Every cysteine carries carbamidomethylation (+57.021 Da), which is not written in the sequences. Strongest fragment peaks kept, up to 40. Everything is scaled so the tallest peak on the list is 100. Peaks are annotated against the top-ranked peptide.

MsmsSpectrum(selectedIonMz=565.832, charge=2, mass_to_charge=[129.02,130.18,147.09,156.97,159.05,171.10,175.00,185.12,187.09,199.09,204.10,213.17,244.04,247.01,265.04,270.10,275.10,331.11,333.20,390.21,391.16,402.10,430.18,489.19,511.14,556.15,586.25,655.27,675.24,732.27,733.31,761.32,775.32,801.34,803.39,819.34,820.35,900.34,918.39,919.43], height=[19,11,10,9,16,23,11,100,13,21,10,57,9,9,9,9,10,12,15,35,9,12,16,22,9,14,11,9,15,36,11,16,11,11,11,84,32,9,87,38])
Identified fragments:
y1: 147.09
y3: 333.20
y4: 390.21
y5: 489.19
y6: 675.24
y7: 732.27
y8: 819.34
y9: 918.39
b2: 213.17
y1-H2O: 129.02
y8-H2O: 801.34
a2: 185.12
imm(W): 159.05
y4 13C: 391.16
y7 13C: 733.31
y8 13C: 820.35
y9 13C: 919.43
Plausible peptides:
1. LVVSGWVGSVK 0.99
Modifications: none
Chemical formula: C53H87N13O14
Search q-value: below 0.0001
Precursor neutral mass: 1129.649 Da
Order taken from the database: L1-V2, S9-V10

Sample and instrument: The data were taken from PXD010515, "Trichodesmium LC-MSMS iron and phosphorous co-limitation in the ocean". The sample originates from Trichodesmium erythraeum IMS101. Recorded for this sample: strain: IMS101. Protein cleavage by trypsin. MS used: Orbitrap Fusion. Low-resolution MS/MS; allow 0.5 m/z on fragment masses.